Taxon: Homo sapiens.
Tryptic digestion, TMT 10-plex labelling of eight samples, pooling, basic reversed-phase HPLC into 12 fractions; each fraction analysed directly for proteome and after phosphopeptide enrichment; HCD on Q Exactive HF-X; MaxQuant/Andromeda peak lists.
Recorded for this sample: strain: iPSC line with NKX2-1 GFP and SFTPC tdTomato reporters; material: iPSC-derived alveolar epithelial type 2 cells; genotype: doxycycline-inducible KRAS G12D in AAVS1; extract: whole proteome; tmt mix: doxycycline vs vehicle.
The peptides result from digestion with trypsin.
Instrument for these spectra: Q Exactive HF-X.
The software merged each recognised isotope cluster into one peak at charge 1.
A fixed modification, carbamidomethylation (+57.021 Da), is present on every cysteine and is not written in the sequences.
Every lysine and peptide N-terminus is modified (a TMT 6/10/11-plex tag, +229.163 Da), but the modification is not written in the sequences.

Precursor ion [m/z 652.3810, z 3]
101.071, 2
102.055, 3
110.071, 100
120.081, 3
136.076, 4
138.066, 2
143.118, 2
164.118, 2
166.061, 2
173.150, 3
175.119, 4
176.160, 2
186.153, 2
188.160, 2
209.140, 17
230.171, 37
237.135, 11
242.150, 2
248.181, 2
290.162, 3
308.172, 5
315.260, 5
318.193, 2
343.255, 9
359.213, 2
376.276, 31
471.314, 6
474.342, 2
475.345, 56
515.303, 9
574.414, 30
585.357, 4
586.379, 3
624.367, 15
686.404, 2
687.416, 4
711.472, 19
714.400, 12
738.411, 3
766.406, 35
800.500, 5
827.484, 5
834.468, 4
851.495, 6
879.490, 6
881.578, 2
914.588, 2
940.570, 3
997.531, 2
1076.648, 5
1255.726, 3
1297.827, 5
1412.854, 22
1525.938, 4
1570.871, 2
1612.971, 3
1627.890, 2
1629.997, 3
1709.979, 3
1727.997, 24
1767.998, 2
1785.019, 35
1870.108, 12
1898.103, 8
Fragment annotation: 101.07 Q immonium; 102.06 E immonium; 110.07 H immonium; 136.08 Y immonium; 175.12 y1; 230.17 whole tag; 359.21 b1; 515.30 b3; 687.42 y6; 738.41 a5; 766.41 b5; 800.50 y7; 851.50 a6; 879.49 b6; 1076.65 y9
Interpretation: EVGHNIYILALQLSR
Confidence: high
Modifications: only the fixed ones
Elemental formula: C86[13C]4H148N23[15N]O24
Precursor error: +0.5 ppm
Explained intensity: 36%
Backbone bonds with an ion: 7 of 14
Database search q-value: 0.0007
Protein match: Inositol 1,4,5-trisphosphate-gated calcium channel ITPR3 (ITPR3, Q14573)